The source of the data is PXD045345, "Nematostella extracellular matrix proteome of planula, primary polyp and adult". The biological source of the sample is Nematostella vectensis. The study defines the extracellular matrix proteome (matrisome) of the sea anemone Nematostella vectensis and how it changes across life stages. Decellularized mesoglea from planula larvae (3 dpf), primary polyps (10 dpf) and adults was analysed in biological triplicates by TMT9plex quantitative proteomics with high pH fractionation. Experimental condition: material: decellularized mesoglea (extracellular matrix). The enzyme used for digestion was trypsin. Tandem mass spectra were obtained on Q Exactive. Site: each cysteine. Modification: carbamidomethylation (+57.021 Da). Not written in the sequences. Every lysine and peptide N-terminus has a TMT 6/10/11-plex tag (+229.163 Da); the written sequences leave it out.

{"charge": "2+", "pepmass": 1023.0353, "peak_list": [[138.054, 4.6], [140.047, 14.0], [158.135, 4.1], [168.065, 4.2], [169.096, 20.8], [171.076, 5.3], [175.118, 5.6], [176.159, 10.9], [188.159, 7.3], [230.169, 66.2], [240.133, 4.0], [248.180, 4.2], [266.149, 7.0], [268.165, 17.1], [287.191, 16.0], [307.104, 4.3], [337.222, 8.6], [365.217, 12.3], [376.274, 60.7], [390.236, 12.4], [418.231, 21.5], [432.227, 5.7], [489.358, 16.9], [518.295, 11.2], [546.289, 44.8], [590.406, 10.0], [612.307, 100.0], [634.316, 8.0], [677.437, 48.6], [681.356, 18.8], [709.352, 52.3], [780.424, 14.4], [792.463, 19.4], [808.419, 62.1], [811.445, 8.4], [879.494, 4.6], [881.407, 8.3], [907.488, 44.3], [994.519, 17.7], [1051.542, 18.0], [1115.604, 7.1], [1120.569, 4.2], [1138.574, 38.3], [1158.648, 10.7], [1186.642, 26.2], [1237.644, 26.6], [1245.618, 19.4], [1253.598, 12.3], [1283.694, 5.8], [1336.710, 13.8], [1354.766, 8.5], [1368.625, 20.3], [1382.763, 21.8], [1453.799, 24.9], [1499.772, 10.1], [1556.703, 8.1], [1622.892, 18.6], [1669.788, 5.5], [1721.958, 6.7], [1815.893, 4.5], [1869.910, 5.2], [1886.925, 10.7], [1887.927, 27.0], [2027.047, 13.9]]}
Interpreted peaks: 230.169 intact tag | 287.191 b1 | 376.274 y1 | 390.236 a2 | 418.231 b2 | 489.358 y2 | 518.295 a3 | 546.289 b3 | 590.406 y3 | 677.437 y4 | 681.356 a4 | 709.352 b4 | 780.424 a5 | 792.463 y5 | 808.419 b5 | 879.494 a6 | 907.488 b6 | 994.519 b7 | 1051.542 b8 | 1120.569 b9-18 | 1138.574 b9 | 1237.644 y10 | 1253.598 b10 | 1336.710 y11 | 1368.625 b11 | 1499.772 y12 | 1556.703 b13 | 1669.788 b14
Assignment: GMQYVVSGSDDSTIK
Chance of being right: 0.99
Chemical formula: C82[13C]8H147N19[15N]2O30S; Monoisotopic mass: 2044.0553 Da; Intensity explained: 59%; Bonds covered: 14 of 14; Taxon: Nematostella vectensis; Neutral mass: 2044.056 Da; Order not fixed by the main ion series: none